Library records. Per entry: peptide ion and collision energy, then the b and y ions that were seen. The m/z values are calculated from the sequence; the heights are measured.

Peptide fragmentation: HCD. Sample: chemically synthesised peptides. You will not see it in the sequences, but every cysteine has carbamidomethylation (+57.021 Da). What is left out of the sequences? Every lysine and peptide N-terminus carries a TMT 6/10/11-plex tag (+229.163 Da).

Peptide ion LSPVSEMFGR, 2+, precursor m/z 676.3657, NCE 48
175.119   800 y1
232.140   230 y2
343.254   860 b1
379.209   220 y3
413.200   460 y7++
430.286   1000 b2
510.249   450 y4
527.339   50 b3
626.407   310 b4
639.292   50 y5
713.440   280 b5
726.324   140 y6
825.392   70 y7
842.482   300 b6
922.445   200 y8
973.523   30 b7
1009.477   150 y9

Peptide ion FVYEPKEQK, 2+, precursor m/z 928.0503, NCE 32
376.276   280 y1
377.239   790 b1
476.307   720 b2
504.334   330 y2
544.347   640 y5++
608.869   100 y6++
611.865   40 b6++
633.377   130 y3
639.370   420 b3
676.387   80 b7++
690.400   160 y7++
739.935   220 y8++
740.416   390 b8++
768.413   860 b4
865.466   20 b5
990.635   40 y4
1087.688   1000 y5
1216.730   190 y6
1222.724   50 b6
1351.766   110 b7
1379.793   320 y7
1478.862   170 y8
1479.825   160 b8

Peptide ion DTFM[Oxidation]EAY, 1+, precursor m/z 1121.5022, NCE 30
182.081   11 y1
253.118   11 y2
345.197   716 b1
446.245   716 b2
593.313   1000 b3
740.349   295 b4
869.391   545 b5
940.428   466 b6

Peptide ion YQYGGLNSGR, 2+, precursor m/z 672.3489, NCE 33
175.119   580 y1
232.140   120 y2
319.172   100 y3
393.234   1000 b1
433.215   120 y4
521.292   870 b2
546.299   40 y5
603.321   140 y6
660.342   580 y7
684.355   350 b3
741.377   280 b4
798.398   640 b5
823.406   610 y8
911.482   460 b6
951.464   780 y9
1025.525   380 b7
1112.557   120 b8
1169.579   230 b9